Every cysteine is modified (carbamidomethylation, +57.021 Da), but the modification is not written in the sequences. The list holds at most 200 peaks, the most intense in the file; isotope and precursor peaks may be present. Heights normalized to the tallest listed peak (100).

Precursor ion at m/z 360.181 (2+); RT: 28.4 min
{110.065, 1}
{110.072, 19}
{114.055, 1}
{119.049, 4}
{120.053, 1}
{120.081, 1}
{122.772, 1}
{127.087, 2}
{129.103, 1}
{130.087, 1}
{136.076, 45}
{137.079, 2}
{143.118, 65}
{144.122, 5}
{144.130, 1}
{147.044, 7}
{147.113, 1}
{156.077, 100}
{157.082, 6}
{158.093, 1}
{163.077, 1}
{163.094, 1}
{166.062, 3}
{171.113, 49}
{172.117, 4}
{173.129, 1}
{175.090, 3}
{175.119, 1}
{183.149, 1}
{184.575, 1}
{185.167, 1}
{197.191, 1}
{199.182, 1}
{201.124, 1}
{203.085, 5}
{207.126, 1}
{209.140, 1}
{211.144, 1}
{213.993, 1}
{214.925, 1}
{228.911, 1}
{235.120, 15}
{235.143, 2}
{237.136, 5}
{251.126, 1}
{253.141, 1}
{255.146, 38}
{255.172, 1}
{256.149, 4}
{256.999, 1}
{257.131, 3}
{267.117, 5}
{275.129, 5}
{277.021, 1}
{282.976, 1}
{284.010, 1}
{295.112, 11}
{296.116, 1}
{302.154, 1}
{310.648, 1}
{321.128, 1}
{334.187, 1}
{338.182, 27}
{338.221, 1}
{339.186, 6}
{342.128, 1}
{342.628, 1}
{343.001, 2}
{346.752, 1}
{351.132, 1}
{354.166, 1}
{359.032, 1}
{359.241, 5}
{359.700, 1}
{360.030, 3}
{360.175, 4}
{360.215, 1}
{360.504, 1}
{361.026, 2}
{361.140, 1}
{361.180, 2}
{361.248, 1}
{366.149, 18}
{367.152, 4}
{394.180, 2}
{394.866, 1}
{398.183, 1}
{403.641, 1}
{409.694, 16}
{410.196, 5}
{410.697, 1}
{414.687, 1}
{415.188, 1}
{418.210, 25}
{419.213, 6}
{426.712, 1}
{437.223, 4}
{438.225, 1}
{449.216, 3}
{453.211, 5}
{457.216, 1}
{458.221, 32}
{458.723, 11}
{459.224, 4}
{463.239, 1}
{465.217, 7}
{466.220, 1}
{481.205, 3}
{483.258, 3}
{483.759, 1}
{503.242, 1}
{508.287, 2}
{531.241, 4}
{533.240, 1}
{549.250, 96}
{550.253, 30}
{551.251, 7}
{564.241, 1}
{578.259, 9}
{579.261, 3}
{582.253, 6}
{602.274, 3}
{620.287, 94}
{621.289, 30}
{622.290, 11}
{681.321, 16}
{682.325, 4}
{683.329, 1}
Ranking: {"VAMYVH": 0.98}
Calculated monoisotopic mass: 718.3472 Da
Bond coverage: 5 of 5
Organism: Homo sapiens
Residues the ladder does not order: none
Peak identities: y1 = 156.077; y4 = 549.250; y5 = 620.287; a2 = 143.118; b2 = 171.113; immonium Y = 136.076; y2 = 255.146; y4 13C = 550.253; y5 13C = 621.289; y3 = 418.210; immonium H = 110.072; internal AMY = 366.149; internal MY = 295.112; y5 13C2 = 622.290; y4 13C2 = 551.251; b4 = 465.217; y3 13C = 419.213; y1 13C = 157.082; a2 13C = 144.122; y2-H2O = 237.136; y4 2+ = 275.129; internal MY-CO = 267.117; internal AM = 203.085; b2 13C = 172.117; y2 13C = 256.149; y4-H2O = 531.241; internal AMY 13C = 367.152; a4 = 437.223; internal AM-CO = 175.090; immonium Y 13C = 137.079; internal MYV = 394.180; b3 = 302.154; b4 13C = 466.220; a4 13C = 438.225; y5 2+ = 310.648; internal MY 13C = 296.116

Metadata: The biological source of the sample is Homo sapiens. For these spectra the fragmentation method was HCD.